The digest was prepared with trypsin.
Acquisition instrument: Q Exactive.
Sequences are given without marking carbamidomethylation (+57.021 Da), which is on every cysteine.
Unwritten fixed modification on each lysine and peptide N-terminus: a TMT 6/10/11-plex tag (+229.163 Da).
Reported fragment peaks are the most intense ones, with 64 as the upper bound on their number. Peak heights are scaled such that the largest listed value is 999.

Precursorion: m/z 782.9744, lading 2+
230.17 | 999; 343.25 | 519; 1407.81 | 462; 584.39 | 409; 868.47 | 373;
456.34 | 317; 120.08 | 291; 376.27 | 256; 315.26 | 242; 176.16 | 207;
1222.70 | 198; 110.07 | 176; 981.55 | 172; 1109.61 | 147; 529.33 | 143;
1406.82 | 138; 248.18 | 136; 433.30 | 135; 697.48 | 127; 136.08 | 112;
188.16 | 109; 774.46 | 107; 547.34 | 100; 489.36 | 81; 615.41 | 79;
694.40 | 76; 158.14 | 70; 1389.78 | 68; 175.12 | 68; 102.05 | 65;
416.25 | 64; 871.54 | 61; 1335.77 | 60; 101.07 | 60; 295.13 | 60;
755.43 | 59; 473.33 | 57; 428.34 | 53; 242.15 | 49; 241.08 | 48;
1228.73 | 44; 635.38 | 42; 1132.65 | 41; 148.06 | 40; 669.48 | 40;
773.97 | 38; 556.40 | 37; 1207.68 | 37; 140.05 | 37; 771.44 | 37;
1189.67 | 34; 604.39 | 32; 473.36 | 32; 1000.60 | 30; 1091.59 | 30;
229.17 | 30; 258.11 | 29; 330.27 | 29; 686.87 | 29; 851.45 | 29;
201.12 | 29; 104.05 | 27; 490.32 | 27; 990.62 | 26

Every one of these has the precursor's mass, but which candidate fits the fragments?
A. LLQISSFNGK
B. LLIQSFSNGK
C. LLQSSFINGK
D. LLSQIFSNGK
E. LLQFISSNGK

Option A, LLQISSFNGK. In terms of matched b and y ions, the counts are 15 for A, 11 for B, 11 for C, 9 for D and 11 for E.

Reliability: 0.99
Annotated peaks:
101.07 Imm-Q
120.08 Imm-F
201.12 int IS
230.17 cleaved tag
242.15 int LQ
315.26 a1
343.25 b1
376.27 y1
428.34 a2
433.30 y2
456.34 b2
547.34 y3
556.40 a3
584.39 b3
669.48 a4
694.40 y4
697.48 b4
773.97 parent-H2O²⁺
774.46 parent-NH3²⁺
851.45 y6-NH3
868.47 y6
871.54 b6
981.55 y7
1000.60 b7-H2O
1091.59 y8-H2O
1109.61 y8
1132.65 b8
1189.67 b9
1222.70 y9